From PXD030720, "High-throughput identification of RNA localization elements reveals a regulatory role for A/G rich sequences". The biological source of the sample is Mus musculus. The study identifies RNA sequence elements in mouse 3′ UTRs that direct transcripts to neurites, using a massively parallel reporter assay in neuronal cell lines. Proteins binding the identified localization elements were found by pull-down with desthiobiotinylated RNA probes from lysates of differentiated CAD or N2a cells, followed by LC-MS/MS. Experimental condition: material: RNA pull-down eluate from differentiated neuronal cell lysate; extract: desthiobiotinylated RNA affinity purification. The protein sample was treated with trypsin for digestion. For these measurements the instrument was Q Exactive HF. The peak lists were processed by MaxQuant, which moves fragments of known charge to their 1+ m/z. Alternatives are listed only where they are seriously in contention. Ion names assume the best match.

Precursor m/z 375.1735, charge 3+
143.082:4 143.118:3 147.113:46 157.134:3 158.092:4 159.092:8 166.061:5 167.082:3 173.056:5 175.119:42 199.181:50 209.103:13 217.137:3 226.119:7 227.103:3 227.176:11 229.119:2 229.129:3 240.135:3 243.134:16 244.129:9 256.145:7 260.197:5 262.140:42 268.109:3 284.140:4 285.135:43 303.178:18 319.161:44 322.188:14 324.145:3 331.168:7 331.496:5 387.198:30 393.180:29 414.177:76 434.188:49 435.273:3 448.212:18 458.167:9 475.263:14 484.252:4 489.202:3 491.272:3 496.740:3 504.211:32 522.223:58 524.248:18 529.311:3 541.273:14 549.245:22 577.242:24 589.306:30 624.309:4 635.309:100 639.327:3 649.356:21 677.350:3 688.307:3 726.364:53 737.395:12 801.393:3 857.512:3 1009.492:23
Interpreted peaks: 147.113: y1; 262.140: y2; 319.161: y3; 434.188: y4; 285.135: b2; 414.177: b3; 577.242: b4; 489.202: b8++; 244.129: y2-H2O; 549.245: a4
Peptide: FHEYLDGDK
Confidence: very strong, 99%
PTMs: none | Formula: C51H70N12O17 | Error: +0.4 ppm | Protein match: tRNA-dihydrouridine(47) synthase [NAD(P)(+)]-like (Dus3l, Q91XI1) | Residues: 37-45 | Taxon: Mus musculus | Order taken from the database: F1-H2